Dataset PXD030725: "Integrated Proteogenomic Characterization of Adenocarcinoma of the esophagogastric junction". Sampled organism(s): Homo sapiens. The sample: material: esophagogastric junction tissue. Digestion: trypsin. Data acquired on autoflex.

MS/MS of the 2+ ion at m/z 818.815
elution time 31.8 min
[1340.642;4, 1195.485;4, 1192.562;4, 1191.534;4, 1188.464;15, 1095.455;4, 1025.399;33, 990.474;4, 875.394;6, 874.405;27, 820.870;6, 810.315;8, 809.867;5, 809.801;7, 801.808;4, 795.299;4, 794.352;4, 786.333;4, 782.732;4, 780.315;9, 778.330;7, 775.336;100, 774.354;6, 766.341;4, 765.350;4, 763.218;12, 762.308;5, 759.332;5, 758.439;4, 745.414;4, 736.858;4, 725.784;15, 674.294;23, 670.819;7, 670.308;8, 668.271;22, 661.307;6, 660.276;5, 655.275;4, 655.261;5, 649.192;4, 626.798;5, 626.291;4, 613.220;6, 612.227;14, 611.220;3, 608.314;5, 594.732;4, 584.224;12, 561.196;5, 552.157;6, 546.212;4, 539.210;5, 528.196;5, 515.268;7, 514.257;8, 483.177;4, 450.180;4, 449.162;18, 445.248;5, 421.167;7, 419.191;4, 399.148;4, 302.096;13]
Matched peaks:
514.257  y4+
674.294  y5+ +C(cam)
775.336  y6+ +T
874.405  y7+ +V
1025.399  y8+ +C(triox)
1188.464  y9+ +Y
594.732  y9++
668.271  y10++ +F
725.784  y11++ +D
302.096  b3+ +GED
449.162  b4+ +F
612.227  b5+ +Y
763.218  b6+ +C(triox)
421.167  a4+
809.801  prec-H2O++
561.196  internal-FYC(triox)V
Top candidate: GEDFYC(triox)VTC(cam)HETK
Chance of being right: 0.90
Modifications: trioxidation on C6 and carbamidomethylation on C9; Elemental formula: C67H97N17O27S2; Calculated monoisotopic mass: 1635.6181 Da; Cleavages seen: 8 of 12; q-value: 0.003